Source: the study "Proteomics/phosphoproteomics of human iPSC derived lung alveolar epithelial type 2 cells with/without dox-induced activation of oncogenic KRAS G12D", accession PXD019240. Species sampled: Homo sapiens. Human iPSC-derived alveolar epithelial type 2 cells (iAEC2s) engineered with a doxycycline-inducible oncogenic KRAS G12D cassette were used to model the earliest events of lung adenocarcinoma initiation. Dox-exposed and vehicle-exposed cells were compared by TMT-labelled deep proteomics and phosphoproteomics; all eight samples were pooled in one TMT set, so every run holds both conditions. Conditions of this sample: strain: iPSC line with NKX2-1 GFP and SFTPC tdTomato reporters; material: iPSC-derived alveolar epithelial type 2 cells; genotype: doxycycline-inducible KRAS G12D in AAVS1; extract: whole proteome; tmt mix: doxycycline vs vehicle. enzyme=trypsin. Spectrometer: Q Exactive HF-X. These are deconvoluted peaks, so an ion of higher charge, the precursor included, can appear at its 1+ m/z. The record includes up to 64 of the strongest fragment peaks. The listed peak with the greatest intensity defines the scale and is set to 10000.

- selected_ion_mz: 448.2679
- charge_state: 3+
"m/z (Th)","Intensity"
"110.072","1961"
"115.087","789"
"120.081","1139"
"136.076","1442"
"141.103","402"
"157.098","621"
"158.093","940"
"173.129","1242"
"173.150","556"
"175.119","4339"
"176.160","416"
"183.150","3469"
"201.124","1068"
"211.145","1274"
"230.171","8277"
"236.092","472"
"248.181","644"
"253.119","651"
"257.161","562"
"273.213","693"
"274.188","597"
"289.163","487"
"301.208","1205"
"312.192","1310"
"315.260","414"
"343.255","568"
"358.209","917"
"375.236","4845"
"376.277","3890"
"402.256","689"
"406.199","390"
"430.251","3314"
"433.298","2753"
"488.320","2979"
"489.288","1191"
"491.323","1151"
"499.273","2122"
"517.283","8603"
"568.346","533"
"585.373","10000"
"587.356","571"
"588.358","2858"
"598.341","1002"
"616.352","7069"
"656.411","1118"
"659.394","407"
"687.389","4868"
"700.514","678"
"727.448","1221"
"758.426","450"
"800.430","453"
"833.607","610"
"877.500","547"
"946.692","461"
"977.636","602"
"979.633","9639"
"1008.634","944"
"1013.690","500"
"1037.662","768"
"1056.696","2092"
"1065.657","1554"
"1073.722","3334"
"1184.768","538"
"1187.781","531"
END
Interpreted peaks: 585.373: y5+ | 517.283: b3+ | 230.171: tag ion | 616.352: b4+ | 687.389: b5+ | 375.236: y3+ | 175.119: y1+ | 183.150: internal PI-CO | 430.251: b2+ | 488.320: y4+ | 588.358: a4+ | 499.273: b3-H2O+ | 312.192: internal PIT | 211.145: internal PI | 173.129: internal TV-CO | 727.448: y7+ | 301.208: b1+ | 489.288: a3+ | 656.411: y6+ | 201.124: internal TV | 598.341: b4-H2O+ | 158.093: y1-NH3+ | 358.209: y3-NH3+ | 273.213: a1+ | 402.256: a2+ | 274.188: y2+ | 257.161: y2-NH3+ | 568.346: y5-NH3+ | 758.426: b6+ | 659.394: a5+
Match: [+229.1629]-AESVAAPITVR
Confidence in the match: 99%
Calculated mass: 1341.7819 Da; Precursor error: -0.0 ppm; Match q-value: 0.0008; Protein match: Ubiquitin carboxyl-terminal hydrolase 47 (USP47, Q96K76); Residues the ladder does not order: none